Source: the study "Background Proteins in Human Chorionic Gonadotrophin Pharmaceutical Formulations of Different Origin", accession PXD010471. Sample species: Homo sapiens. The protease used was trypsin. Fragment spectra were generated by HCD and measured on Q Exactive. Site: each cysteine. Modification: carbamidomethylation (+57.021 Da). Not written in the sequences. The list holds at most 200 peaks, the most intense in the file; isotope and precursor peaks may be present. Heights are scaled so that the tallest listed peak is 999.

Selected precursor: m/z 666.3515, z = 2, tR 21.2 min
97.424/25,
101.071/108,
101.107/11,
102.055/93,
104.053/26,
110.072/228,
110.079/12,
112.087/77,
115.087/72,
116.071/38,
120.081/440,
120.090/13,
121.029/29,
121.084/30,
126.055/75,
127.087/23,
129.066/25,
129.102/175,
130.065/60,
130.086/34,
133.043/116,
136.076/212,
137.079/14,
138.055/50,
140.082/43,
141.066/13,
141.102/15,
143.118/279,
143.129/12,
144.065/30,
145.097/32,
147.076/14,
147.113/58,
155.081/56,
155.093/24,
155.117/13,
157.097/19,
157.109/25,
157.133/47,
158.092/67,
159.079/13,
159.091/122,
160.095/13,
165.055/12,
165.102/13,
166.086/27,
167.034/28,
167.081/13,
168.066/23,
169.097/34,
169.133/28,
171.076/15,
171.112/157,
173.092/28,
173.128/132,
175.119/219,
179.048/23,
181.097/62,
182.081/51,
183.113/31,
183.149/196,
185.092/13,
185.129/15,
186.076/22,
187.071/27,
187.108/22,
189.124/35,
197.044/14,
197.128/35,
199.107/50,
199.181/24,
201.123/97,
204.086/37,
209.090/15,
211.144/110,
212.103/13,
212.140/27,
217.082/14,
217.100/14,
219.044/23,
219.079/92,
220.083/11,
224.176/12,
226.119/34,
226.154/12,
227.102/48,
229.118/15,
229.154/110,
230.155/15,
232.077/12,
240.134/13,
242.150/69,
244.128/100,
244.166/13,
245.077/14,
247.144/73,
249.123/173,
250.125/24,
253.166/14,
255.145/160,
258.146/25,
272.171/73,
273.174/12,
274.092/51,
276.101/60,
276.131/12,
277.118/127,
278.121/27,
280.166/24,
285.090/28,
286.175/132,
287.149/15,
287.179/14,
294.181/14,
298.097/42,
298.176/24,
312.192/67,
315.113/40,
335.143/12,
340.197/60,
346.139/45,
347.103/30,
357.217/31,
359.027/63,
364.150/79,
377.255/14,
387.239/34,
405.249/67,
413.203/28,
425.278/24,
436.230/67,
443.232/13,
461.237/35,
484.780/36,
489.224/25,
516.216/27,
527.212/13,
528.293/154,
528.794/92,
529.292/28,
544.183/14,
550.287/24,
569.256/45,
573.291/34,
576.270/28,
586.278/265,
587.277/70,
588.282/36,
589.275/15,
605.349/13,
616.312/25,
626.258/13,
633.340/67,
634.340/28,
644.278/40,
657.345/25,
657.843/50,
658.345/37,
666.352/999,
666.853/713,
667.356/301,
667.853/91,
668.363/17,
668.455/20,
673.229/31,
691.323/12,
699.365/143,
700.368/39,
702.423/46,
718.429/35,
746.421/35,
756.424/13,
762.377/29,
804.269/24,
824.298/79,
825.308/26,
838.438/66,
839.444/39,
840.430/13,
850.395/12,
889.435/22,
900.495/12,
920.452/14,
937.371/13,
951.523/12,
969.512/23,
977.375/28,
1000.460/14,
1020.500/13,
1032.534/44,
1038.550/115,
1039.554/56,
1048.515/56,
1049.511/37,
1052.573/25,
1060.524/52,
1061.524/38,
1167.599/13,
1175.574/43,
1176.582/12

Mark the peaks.
175.119: y1 +R, 272.171: y2 +P, 489.224: y4 +GC, 586.278: y5 +P, 699.365: y6 +L, 484.780: y8++ +IR, 528.293: y9++ +S, 277.118: b2 +FE, 364.150: b3 +S, 633.340: b5 +IR, 746.421: b6 +L, 900.495: b8 +PG, 1060.524: b9 +C, 157.109: y1-H2O, 158.092: y1-NH3, 255.145: y2-NH3, 569.256: y5-NH3, 838.438: y7-NH3, 951.523: y8-NH3, 1038.550: y9-NH3, 1167.599: y10-NH3, 346.139: b3-H2O, 616.312: b5-NH3, 249.123: a2, 718.429: a6, 1032.534: a9, 657.345: precursor-H2O++, 657.843: precursor-NH3++, 666.352: precursor++, 315.113: internal PGC, 102.055: immonium E, 112.087: immonium R-NH3, 120.081: immonium F, 133.043: immonium C(cam), 121.084: immonium F isotope, 250.125: a2 isotope, 273.174: y2 isotope, 278.121: b2 isotope, 528.794: y9++ isotope, 529.292: y9++ 2nd isotope, 587.277: y5 isotope, 588.282: y5 2nd isotope, 634.340: b5 isotope, 658.345: precursor-NH3++ isotope, 666.853: precursor++ isotope, 667.356: precursor++ 2nd isotope, 667.853: precursor++ 3rd isotope, 700.368: y6 isotope, 839.444: y7-NH3 isotope, 1039.554: y9-NH3 isotope, 1061.524: b9 isotope

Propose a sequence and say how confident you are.
FESIRLPGCPR [secure]

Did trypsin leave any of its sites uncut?
1, located after R5.

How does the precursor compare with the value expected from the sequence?
Using the theoretical m/z of 666.3481, one obtains an error of +5.1 ppm.